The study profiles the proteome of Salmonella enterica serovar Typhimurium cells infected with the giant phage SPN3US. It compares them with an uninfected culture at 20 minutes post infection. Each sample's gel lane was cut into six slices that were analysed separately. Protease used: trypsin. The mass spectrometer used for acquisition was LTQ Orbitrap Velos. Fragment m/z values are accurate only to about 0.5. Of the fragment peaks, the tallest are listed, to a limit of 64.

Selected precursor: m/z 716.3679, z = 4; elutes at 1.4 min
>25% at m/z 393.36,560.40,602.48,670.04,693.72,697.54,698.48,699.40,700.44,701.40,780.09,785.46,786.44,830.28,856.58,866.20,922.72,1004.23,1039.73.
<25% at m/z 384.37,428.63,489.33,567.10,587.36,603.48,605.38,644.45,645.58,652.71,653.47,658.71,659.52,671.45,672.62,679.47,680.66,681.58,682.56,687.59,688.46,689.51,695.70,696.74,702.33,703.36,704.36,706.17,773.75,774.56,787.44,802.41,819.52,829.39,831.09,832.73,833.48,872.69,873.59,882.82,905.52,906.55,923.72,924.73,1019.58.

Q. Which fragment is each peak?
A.
489.33	y4
560.40	y5
688.46	y6
785.46	y7
393.36	y7 2+
856.58	y8
1019.58	y9
780.09	y14 2+
605.38	b5
819.52	b7
866.20	b15 2+
922.72	b16 2+
1004.23	b17 2+
1039.73	b18 2+
671.45	y6-NH3
587.36	b5-H2O
700.44	b6-H2O
802.41	b7-NH3
672.62	y6-NH3 isotope
786.44	y7 isotope

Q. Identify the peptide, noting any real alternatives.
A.
1. IENTFLTEEQVNQLALYAPQATVNR 85%
2. IENTFLTDEQINQLALYAPQATVNR 15%

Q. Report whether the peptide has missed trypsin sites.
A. No, none.

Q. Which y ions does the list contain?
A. y4, y5, y6, y7, y8, y9 and y14.

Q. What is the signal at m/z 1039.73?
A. m/z 1039.73 = b18 2+; the first 18 residues (IENTFLTEEQVNQLALYA), charge 2+.